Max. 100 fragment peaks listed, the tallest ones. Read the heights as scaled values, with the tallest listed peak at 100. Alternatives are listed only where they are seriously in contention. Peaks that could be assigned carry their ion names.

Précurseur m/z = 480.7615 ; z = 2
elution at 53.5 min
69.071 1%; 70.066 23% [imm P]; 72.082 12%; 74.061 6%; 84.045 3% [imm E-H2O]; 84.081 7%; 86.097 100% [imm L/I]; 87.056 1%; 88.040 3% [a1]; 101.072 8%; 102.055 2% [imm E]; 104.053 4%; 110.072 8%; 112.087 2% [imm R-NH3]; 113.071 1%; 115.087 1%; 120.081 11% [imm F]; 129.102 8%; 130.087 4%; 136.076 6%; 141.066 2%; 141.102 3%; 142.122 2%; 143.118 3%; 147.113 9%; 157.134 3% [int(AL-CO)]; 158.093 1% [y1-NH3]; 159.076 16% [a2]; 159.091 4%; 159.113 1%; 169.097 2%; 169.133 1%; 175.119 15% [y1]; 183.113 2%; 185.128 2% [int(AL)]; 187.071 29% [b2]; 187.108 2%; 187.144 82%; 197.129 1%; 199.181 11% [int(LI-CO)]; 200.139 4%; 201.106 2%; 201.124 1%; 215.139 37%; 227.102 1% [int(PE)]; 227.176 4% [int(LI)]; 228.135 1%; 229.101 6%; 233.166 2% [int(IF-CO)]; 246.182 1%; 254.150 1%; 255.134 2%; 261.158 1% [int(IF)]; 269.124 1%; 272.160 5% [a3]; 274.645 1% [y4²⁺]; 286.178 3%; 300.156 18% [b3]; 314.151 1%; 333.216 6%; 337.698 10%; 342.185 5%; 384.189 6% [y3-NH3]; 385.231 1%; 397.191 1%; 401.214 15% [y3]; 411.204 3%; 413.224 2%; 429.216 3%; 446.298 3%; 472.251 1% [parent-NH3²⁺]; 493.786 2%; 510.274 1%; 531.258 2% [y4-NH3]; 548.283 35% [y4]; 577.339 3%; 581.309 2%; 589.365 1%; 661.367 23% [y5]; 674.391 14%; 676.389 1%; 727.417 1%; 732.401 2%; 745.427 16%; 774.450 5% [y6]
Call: DALIFPER [weak, 50%]; DALLFPER [weak, 50%]
These differ only by I and L, which have the same mass.
Precursor neutral mass: 959.508 Da
Probably co-isolated: TLAPMLSVK, charge 2, m/z 480.28; its peaks: 147.113 y1 | 215.139 b2 | 246.182 y2 | 286.178 b3 | 333.216 y3 | 446.298 y4 | 577.339 y5 | 674.391 y6 | 745.427 y7

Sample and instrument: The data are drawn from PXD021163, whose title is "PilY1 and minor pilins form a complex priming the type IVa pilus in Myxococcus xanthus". Biological source: Myxococcus xanthus DK 1622. Experimental condition: strain: DK1622 derivative. Proteins were proteolysed with trypsin. The data come from Q Exactive.